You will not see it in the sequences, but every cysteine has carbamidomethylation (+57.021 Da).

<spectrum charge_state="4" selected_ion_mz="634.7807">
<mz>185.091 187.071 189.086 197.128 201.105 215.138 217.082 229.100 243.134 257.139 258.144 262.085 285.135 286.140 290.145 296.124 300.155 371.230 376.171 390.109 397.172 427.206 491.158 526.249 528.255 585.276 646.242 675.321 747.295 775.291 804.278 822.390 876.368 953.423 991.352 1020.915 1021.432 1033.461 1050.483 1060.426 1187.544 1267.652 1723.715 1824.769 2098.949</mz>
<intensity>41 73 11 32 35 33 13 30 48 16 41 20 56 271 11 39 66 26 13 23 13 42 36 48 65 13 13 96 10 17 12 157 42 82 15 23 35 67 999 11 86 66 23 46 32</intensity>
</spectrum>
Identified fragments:
290.145: y2
427.206: y3
528.255: y4
675.321: y5
822.390: y6
953.423: y7
1050.483: y8
1187.544: y9
1723.715: y13
1824.769: y14
1020.915: y16++
286.140: b3
1033.461: y8-NH3
585.276: y9-H2O++
1060.426: y17-H2O++
258.144: a3
185.091: int PS
187.071: int GE
189.086: int SE-CO
201.105: int PM-CO
215.138: int EL-CO
217.082: int SE
229.100: int PM
243.134: int EL
257.139: int FH-CO
262.085: int TC
285.135: int FH
300.155: int GEL
376.171: int PMF
390.109: int CND
491.158: int TCND
Putative peptide: VGELPSETCNDFHPMFFTHDR
P(correct): 99%
Mods: only the fixed ones
Elemental formula: C111H158N30O35S2
Monoisotopic mass: 2535.0947 Da
Explained intensity: 86%
Cleavages seen: 12 of 20
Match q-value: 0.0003
Observed mass: 2535.094 Da
Order taken from the database: V1-E3, L4-P5, S6-E7, C9-F12, D20-R21

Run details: Sample source (organism): Homo sapiens. Sample details: strain: SupT1; material: Flag immunoprecipitate from cell lysate. The digest was prepared with trypsin. For these measurements the instrument was Q Exactive. Charge deconvolution was applied to those fragments whose charge was readable.